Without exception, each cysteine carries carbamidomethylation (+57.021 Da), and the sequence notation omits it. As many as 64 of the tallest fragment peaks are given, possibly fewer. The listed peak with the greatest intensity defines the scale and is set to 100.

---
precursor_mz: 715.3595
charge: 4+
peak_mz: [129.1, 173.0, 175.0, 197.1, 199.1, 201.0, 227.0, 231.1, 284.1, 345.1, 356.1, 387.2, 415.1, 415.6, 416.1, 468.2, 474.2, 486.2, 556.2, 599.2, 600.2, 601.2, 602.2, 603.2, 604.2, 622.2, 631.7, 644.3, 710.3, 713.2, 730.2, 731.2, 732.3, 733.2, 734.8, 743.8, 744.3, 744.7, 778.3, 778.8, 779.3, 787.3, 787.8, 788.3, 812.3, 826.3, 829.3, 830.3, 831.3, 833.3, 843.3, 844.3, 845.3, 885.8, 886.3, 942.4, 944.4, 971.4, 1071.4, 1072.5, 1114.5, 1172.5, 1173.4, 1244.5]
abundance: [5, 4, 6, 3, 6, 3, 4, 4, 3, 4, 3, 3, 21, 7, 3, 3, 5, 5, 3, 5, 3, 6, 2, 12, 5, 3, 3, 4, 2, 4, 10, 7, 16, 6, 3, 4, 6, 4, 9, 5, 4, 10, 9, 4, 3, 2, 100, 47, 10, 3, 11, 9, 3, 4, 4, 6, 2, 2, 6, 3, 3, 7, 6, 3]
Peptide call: DEKLDEIKDSLAESITELPEEEAVR - 99%
Mods: none | Calculated mass: 2857.4080 Da | Share of listed intensity explained: 65% | Bonds covered: 14 of 24 | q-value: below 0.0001 | Protein: Polyribonucleotide nucleotidyltransferase (pnp, Q115K2) | Location: 267-291 | Species: Trichodesmium erythraeum | Order not shown by the fragments: D1-D5, I7-K8, D9-E13, A23-V24
Matched peaks:
m/z 173.0: y3^2
m/z 175.0: y1
m/z 227.0: b2-H2O
m/z 356.1: b3-NH3
m/z 415.1: y7^2
m/z 468.2: b4-H2O
m/z 474.2: y4
m/z 601.2: b5
m/z 602.2: b5 iso1
m/z 603.2: y5
m/z 604.2: y5 iso1
m/z 713.2: b6-NH3
m/z 730.2: b6
m/z 732.3: y6
m/z 733.2: y6 iso1
m/z 743.8: b13^2
m/z 787.8: b14^2
m/z 826.3: b7-NH3
m/z 829.3: y7
m/z 830.3: y7 iso1
m/z 843.3: b7 or y15^2
m/z 942.4: y8
m/z 944.4: y17^2
m/z 971.4: b8
m/z 1071.4: y9
m/z 1072.5: y9 iso1
m/z 1172.5: y10

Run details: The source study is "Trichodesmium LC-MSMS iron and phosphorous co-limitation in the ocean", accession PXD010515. The sample originates from Trichodesmium erythraeum IMS101. Conditions of this sample: strain: IMS101. The digesting enzyme was trypsin. Analysis was carried out on Orbitrap Fusion. Low-resolution MS/MS; allow 0.5 m/z on fragment masses.